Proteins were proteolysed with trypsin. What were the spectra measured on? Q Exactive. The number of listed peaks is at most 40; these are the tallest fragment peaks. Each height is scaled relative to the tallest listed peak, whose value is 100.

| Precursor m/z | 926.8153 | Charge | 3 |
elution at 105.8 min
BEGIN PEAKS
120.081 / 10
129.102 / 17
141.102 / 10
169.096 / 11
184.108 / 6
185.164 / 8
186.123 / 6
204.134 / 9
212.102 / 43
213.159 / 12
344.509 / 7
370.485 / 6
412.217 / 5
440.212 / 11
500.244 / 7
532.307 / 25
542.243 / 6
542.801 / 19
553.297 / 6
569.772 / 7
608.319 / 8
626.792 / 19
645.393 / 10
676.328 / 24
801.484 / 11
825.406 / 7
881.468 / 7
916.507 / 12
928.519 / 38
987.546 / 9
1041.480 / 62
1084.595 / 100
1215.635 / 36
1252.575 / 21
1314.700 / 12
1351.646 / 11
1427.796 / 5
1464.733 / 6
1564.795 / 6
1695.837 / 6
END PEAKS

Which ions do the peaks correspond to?
  204.134 y2 +GK
  532.307 y5 +SQL
  645.393 y6 +I
  801.484 y8 +GV
  916.507 y9 +D
  987.546 y10 +A
  1084.595 y11 +P
  542.801 y11 2+
  1215.635 y12 +M
  608.319 y12 2+
  1314.700 y13 +V
  1427.796 y14 +L
  500.244 b4
  825.406 b7 +PID
  1041.480 b9 +TD
  569.772 b10 2+ +P
  1252.575 b11 +N
  626.792 b11 2+
  1351.646 b12 +V
  676.328 b12 2+
  1464.733 b13 +L
  129.102 y1-H2O
  186.123 y2-H2O
  141.102 int(PA-CO)
  169.096 int(PA)
  184.108 int(PN-CO)
  185.164 int(VL-CO)
  212.102 int(PN)
  213.159 int(VL)
  440.212 int(PADGV)
  542.243 int(PIDTD)
  553.297 int(PADGVI)

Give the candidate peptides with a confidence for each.
DEVRPIDTDPNVLVMPADGVISQLGK, probability 0.99

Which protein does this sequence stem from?
Phosphatidylserine decarboxylase proenzyme (psd, P0A8K3, Escherichia coli), residues 73 to 98.